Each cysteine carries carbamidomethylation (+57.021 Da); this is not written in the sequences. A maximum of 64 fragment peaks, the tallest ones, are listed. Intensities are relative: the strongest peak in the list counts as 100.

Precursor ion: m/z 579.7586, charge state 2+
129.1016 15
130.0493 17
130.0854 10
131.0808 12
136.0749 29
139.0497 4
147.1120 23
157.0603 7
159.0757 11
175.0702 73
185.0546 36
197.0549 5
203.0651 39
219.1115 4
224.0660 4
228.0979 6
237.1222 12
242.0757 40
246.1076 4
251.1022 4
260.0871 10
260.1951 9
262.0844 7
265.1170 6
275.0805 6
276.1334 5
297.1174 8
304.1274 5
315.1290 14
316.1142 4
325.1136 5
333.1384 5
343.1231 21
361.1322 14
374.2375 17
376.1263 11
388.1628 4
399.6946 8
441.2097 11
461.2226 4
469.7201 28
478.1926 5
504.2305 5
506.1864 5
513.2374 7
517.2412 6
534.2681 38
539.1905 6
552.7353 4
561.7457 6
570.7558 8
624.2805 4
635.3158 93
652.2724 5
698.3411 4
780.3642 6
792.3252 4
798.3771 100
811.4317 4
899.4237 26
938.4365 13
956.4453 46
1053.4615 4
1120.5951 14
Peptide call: DSGTYTCNIK [99%]
Modified residues: only the fixed ones; Theoretical neutral mass: 1157.5023 Da; Mass error: +0.3 ppm; Share of listed intensity explained: 85%; Bond coverage: 8 of 9; Protein match: Disorganized muscle protein 1 (dim-1, Q18066); Taxon: Caenorhabditis elegans; Measured neutral mass: 1157.503 Da
Peak annotations:
798.3771  y6
635.3158  y5
175.0702  a2
956.4453  y8
242.0757  b3-H2O
203.0651  b2
534.2681  y4
185.0546  b2-H2O
136.0749  imm Y
469.7201  y8-H2O(2+)
899.4237  y7
147.1120  y1
343.1231  b4-H2O
374.2375  y3
129.1016  y1-H2O
361.1322  b4
938.4365  y8-H2O
237.1222  internal TY-CO
131.0808  internal GT-CO
159.0757  internal GT
376.1263  internal TCN
441.2097  y7-H2O(2+)
130.0854  y1-NH3
260.0871  b3
260.1951  y2
399.6946  y6(2+)
570.7558  p-H2O(2+)
513.2374  y9-H2O(2+)
262.0844  internal TC
517.2412  y4-NH3
780.3642  y6-H2O
265.1170  internal TY
228.0979  internal SGT-H2O
275.0805  internal CN
539.1905  internal YTCN
333.1384  a4
506.1864  b5-H2O
388.1628  internal CNI
246.1076  internal SGT

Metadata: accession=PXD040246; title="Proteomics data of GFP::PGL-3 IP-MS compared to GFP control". The sample originates from Caenorhabditis elegans. Embryo extracts incubated with GFP-Trap beads, washed, boiled in SDS buffer, SDS-PAGE and in-gel digestion; nanoLC (C18, 73-min gradient) on Orbitrap Exploris 480 with FAIMS Pro (CV -45/-65), DDA, label-free quantification. Sample conditions: material: embryos; treatment: heat stress (26 °C); extract: GFP-Trap immunoprecipitation. Protease for the digest: trypsin. Note that the data were acquired on Orbitrap Exploris 480 with HCD fragmentation.